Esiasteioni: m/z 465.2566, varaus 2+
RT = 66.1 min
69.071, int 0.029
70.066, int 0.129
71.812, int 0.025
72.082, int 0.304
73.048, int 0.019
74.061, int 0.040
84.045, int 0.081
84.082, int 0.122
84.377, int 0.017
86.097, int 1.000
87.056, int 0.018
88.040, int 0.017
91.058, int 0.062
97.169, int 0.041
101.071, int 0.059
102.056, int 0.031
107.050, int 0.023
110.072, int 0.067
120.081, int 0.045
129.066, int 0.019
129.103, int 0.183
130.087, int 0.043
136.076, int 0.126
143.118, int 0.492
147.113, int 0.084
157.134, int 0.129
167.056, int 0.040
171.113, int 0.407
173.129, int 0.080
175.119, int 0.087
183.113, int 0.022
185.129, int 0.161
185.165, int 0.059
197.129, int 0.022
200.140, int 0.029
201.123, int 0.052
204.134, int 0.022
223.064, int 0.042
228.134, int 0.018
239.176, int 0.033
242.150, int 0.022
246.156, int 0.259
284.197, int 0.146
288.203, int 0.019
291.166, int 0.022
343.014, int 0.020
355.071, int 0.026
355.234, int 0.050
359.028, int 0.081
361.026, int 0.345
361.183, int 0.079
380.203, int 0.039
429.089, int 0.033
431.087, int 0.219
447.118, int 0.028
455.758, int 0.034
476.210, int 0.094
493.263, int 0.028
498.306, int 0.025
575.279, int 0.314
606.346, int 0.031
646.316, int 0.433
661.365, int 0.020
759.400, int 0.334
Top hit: AVIAVDDAR
Est. probability: 99%
Alternative assignments: none found
Mass error: +0.9 ppm
Intensity explained: 62%
Backbone bonds with an ion: 7 of 8
Precursor neutral mass: 928.499 Da
Stretches of unproven order: A1-V2
Annotated peaks: 175.119: y1; 246.156: y2; 361.183: y3; 476.210: y4; 575.279: y5; 646.316: y6; 759.400: y7; 380.203: y7++; 171.113: b2; 284.197: b3; 355.234: b4; 143.118: a2; 157.134: int IA-CO; 185.129: int IA; 72.082: immonium V; 86.097: immonium L/I; 88.040: immonium D

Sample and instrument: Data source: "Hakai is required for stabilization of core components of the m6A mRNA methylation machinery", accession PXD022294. Taxonomy: Drosophila melanogaster. The sample: strain: S2R+; material: cells; genotype: control knockdown (lacZ dsRNA). Protease for the digest: trypsin. How were the spectra acquired? On Q Exactive Plus, using HCD.